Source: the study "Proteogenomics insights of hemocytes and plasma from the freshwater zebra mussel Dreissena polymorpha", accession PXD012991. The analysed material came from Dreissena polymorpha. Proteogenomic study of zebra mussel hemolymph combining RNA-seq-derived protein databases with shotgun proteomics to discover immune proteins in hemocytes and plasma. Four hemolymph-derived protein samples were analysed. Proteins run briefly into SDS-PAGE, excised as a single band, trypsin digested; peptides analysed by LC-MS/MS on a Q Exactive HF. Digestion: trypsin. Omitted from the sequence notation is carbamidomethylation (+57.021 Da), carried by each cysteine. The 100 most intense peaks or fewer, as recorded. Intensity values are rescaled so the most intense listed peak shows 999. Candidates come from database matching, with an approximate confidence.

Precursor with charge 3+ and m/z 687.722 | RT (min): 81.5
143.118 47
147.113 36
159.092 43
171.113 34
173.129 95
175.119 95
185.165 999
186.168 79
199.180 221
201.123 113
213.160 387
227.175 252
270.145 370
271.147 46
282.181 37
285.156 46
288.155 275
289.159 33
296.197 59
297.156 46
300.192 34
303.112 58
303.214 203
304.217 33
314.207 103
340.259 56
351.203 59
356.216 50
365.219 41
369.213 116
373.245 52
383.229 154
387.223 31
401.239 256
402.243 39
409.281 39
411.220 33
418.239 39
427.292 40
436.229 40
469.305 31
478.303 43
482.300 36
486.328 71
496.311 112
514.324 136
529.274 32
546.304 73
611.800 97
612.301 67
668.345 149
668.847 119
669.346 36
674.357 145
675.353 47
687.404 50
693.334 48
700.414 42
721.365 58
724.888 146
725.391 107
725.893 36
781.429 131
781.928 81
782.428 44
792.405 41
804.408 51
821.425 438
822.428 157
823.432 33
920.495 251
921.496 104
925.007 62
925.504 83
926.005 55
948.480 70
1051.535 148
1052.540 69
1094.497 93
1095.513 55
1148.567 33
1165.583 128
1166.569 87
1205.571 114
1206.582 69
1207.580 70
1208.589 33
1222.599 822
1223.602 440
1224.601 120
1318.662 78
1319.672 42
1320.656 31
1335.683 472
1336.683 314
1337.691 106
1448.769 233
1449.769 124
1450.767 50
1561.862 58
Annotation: y1+ (147.11), y2+ (303.21), y3+ (418.24), y4+ (546.30), y5+ (674.36), y6+ (821.43), y6++ (411.22), y7+ (920.50), y8+ (1051.54), y9+ (1165.58), y10+ (1222.60), y10++ (611.80), y11+ (1335.68), y11++ (668.35), y12+ (1448.77), y12++ (724.89), y13+ (1561.86), y13++ (781.43), y16++ (925.01), b2+ (213.16), b3+ (300.19), b4+ (387.22), y4-NH3+ (529.27), y10-NH3+ (1205.57), y11-NH3+ (1318.66), b3-H2O+ (282.18), b4-H2O+ (369.21), b5-H2O+ (482.30), a2+ (185.17), int LG-CO (143.12), int LG (171.11), int IS-CO (173.13), int IL-CO (199.18), int IS (201.12), int IL (227.18), int ISS-H2O (270.15), int LGN (285.16), int ISS (288.16), int SIL-H2O (296.20), int GNM (303.11), int SIL (314.21), int ILL (340.26), int ISSI (401.24), int SILL (427.29), a2+ M+1 (186.17), int ISS-H2O M+1 (271.15), int ISS M+1 (289.16), y2+ M+1 (304.22), int ISSI M+1 (402.24), y10++ M+1 (612.30), y11++ M+1 (668.85), y11++ M+2 (669.35), y12++ M+1 (725.39), y12++ M+2 (725.89), y13++ M+1 (781.93), y13++ M+2 (782.43), y6+ M+1 (822.43), y6+ M+2 (823.43), y7+ M+1 (921.50), y16++ M+1 (925.50), y16++ M+2 (926.01), y8+ M+1 (1052.54), y10-NH3+ M+1 (1206.58), y10-NH3+ M+2 (1207.58), y10-NH3+ M+3 (1208.59), y10+ M+1 (1223.60), y10+ M+2 (1224.60), y11-NH3+ M+1 (1319.67), y11+ M+1 (1336.68), y11+ M+2 (1337.69), y12+ M+1 (1449.77), y12+ M+2 (1450.77)
Top candidate: VISSILLLGNMVFQQDRK - 99%
PTMs: none | Elemental formula: C92H157N25O26S | Bond coverage: 16 of 17 | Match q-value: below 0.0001 | Protein: Myosin motor domain-containing protein (DPMN_026642, A0A9D4RDQ0) | Taxon: Dreissena polymorpha | Observed mass: 2060.144 Da | Residues whose order the peaks leave open: V1-I2